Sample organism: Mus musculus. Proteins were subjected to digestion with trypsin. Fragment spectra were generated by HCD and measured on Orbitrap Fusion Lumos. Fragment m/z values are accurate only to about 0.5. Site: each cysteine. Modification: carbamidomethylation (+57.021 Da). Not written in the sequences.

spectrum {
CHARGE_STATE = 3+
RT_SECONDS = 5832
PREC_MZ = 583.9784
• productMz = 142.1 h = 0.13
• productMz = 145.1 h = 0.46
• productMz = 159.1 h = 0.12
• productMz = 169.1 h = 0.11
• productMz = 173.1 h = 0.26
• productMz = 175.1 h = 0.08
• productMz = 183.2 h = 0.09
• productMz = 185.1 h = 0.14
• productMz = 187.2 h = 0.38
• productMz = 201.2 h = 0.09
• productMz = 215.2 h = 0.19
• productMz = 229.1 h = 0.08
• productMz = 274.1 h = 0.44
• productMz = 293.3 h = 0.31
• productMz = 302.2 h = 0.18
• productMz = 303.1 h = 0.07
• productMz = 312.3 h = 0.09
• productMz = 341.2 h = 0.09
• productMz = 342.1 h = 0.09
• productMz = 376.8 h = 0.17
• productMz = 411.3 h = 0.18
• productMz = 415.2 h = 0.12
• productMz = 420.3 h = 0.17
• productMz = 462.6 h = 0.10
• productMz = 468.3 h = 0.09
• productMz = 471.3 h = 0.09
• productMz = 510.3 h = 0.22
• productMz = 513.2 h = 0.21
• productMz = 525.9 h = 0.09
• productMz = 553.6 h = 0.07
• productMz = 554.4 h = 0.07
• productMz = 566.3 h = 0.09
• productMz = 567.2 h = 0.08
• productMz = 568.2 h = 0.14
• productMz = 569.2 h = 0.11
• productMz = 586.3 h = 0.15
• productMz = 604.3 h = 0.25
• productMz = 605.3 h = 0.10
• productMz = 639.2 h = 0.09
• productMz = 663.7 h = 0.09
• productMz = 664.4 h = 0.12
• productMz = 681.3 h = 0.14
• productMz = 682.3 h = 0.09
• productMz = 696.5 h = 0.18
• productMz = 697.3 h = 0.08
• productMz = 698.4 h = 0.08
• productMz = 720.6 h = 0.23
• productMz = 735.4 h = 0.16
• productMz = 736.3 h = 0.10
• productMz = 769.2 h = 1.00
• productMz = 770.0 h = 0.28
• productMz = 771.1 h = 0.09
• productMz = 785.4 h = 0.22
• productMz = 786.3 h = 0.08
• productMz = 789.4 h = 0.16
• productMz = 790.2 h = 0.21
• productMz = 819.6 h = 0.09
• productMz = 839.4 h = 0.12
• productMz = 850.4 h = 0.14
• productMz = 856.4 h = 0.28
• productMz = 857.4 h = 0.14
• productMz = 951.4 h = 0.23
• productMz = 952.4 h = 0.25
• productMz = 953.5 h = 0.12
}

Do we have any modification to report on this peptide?
Nope.

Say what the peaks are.
175.1	y1 +R
604.3	y5
735.4	y6 +M
850.4	y7 +D
951.4	y8 +T
525.9	y9²⁺ +V
639.2	y11²⁺ +II
696.5	y12²⁺ +D
789.4	y14²⁺ +SV
173.1	b2 +TA
586.3	y5-H2O
341.2	b4-H2O
145.1	a2
605.3	y5 isotope
736.3	y6 isotope

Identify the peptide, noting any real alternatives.
TASVDIIVTDMPFGKR [very strong, 99%]

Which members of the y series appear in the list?
y1, y5, y6, y7, y8, y9, y11, y12 and y14.